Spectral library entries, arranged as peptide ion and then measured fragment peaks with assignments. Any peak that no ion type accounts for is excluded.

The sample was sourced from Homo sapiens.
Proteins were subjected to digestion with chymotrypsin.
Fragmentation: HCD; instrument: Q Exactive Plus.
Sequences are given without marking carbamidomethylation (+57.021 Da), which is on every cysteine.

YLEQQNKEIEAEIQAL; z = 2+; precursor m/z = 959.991
[101.071,25] <Imm-Q>
[102.055,20] <Imm-E>
[132.102,50] <y1>
[136.076,39] <Imm-Y>
[172.108,11] <internal QA-CO>
[183.077,17] <internal EA-H2O>
[200.103,30] <internal QA>
[201.087,40] <internal EA>
[203.139,11] <y2>
[215.139,14] <internal LE-CO>
[225.123,22] <internal LE-H2O>
[242.150,79] <internal IQ>
[243.134,22] <internal LE>
[249.160,53] <a2>
[277.155,43] <b2>
[312.119,13] <internal EAE-H2O>
[313.187,100] <y3-H2O>
[330.130,27] <internal EAE>
[331.197,43] <y3>
[353.183,19] <internal LEQ-H2O>
[371.194,18] <internal LEQ>
[406.198,22] <b3>
[442.228,11] <internal AEIQ>
[443.213,16] <internal EIEA>
[444.281,10] <y4>
[517.251,14] <b8++>
[534.256,14] <b4>
[573.794,11] <b9++>
[629.805,11] <b10-NH3++>
[638.315,43] <b10++>
[662.314,17] <b5>
[665.323,17] <b11-NH3++>
[673.833,61] <b11++>
[729.349,9] <b12-H2O++>
[729.848,13] <b12-NH3++>
[738.354,54] <b12++>
[776.357,16] <b6>
[894.445,12] <b15++>
[894.945,14] <b15++ 13C>
[904.452,11] <b7>
[1015.486,9] <b8-H2O>
[1016.476,11] <b8-NH3>
[1033.495,38] <b8>
[1146.579,47] <b9>
[1275.624,31] <b10>
[1346.659,22] <b11>
[1458.684,11] <b12-NH3>
[1475.704,42] <b12>
[1588.791,16] <b13>
Probability: 99%

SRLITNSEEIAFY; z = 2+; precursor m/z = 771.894
[102.055,9] <Imm-E>
[120.081,100] <Imm-F>
[136.076,21] <Imm-Y>
[182.081,30] <y1>
[185.129,7] <internal IA>
[191.118,15] <internal AF-CO>
[215.139,6] <internal IT>
[219.113,16] <internal AF>
[329.149,41] <y2>
[442.237,4] <b8-H2O++>
[451.242,6] <b8++>
[470.308,7] <b4>
[507.248,5] <b9-NH3++>
[515.763,18] <b9++>
[901.477,15] <b8>
[1030.515,73] <b9>
[1115.599,8] <a10>
[1143.600,22] <b10>
[1186.641,21] <a11>
[1214.639,57] <b11>
[1361.697,6] <b12>
Probability: 99%